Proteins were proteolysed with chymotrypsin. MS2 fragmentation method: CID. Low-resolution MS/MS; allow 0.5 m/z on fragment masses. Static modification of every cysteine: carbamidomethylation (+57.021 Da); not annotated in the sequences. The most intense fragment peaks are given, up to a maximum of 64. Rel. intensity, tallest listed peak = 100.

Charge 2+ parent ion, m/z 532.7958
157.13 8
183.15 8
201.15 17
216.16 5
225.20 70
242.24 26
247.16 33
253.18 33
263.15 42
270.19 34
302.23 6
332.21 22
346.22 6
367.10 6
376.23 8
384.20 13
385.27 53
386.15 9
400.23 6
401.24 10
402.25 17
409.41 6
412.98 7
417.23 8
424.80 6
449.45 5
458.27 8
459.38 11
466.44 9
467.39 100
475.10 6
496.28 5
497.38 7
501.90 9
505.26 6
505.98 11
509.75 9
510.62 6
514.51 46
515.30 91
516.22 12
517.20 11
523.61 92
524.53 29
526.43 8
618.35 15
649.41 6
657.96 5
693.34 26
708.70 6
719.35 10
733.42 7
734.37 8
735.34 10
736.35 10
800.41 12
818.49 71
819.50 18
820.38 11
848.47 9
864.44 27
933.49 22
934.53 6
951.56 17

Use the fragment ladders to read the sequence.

Precursor m/z = 532.7958, charge = 2+, neutral mass = 1063.577 Da.

y ladder, starting at 19.018 for water plus a proton, read from the C-terminus:
y2 247.16: +228.14 = perhaps D + L/I, or E + V, or M + P, or N + N (order unknown)
y3 346.22: +99.06 = V
y ion 736.35: +390.13 = a gap that this step does not resolve
y ion 864.44: +128.09 = K/Q
y ion 951.56: +87.12 = S
What is left from the last y ion to MH+: 113.02 = L/I

b series, read from the N-terminus, beginning at a proton (1.007):
b2 201.15: +200.14 = perhaps A + E, or L/I + S, or T + V (order unknown)
b ion 618.35: +417.20 = a gap that this step does not resolve
b ion 719.35: +101.00 = T
b ion 818.49: +99.14 = V
b ion 933.49: +115.00 = D
Going from the last b ion to the whole peptide (MH+ minus water): 113.08 = L/I

Given the precursor mass, the b ion at 618.35 and the y ion at 736.35 break bonds that are 289.11 apart: perhaps C(+57.02) + E (order unknown)

Sequence with mass gaps: LS(K/Q)<gap 289.11>TVDL. I and L are not distinguished.

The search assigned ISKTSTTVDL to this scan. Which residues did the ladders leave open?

289.11 Da is TST, whose residues add up to 289.127.
Whole peptide: calculated 1063.576 Da, measured 1063.577.

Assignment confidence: 0.99
Labelled peaks:
* 247.16 = y2
* 346.22 = y3
* 736.35 = y7
* 864.44 = y8
* 951.56 = y9
* 201.15 = b2
* 618.35 = b6
* 719.35 = b7
* 818.49 = b8
* 933.49 = b9
* 183.15 = b2-H2O
* 800.41 = b8-H2O
* 402.25 = a4
* 467.39 = b9^2+ or y9-H2O^2+
* 523.61 = prec-H2O^2+
* 819.50 = b8 13C